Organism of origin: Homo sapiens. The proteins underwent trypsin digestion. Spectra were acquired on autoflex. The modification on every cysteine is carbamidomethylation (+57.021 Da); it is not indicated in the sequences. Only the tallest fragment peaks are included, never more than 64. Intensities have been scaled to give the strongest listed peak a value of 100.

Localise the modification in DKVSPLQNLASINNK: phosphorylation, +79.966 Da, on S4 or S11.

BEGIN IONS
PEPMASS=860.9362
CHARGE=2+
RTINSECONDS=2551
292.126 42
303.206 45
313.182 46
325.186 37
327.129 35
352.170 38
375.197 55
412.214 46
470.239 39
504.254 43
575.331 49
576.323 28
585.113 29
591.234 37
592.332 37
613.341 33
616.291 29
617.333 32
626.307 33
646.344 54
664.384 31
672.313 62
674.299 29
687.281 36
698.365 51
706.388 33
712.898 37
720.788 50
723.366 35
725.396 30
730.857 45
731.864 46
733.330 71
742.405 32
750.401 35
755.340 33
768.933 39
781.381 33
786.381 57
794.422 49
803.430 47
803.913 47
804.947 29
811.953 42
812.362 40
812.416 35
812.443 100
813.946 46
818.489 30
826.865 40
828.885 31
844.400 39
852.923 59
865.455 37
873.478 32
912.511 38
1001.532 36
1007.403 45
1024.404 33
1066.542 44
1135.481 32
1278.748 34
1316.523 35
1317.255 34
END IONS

The modification is assigned to S4: DKVS[+79.9663]PLQNLASINNK. Judged by y(6) at 646.344, y(8) at 873.478 and y(9) at 1001.532, the fit is to S4 and not to S11.

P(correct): 99%
Peaks accounted for: {"325.186": "b(3)-H2O", "375.197": "y(3)", "412.214": "b(4)-H3PO4", "646.344": "y(6)", "730.857": "b(13)^2", "742.405": "y(7)-NH3", "794.422": "y(14)-H2O^2", "873.478": "y(8)", "1001.532": "y(9)"}